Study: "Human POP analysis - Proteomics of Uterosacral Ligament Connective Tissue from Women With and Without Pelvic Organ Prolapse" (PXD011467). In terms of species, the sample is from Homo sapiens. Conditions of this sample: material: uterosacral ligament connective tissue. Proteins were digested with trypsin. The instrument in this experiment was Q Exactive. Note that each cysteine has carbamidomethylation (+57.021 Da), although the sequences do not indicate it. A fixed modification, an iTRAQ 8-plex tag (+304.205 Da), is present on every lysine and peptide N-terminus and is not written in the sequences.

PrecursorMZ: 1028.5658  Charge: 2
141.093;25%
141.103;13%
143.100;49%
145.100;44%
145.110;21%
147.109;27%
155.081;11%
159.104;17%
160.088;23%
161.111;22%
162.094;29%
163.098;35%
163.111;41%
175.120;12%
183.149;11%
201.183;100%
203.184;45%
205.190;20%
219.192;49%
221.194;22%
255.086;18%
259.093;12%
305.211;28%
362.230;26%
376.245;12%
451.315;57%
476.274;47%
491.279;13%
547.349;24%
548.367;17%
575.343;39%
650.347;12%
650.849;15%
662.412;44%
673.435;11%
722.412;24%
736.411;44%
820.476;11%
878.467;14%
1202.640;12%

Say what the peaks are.
451.315 [y1+], 662.412 [y3+], 820.476 [y5+], 362.230 [b1+], 476.274 [b2+], 575.343 [b3+], 722.412 [b4+], 878.467 [b6-H2O+], 547.349 [a3+], 305.211 [cleaved tag]

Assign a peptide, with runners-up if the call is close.
GNVFSSPTAAGTPNK
How sure: 99%

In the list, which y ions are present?
y1, y3 and y5.

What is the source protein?
Caldesmon (CALD1, Q05682), residues 719 to 733.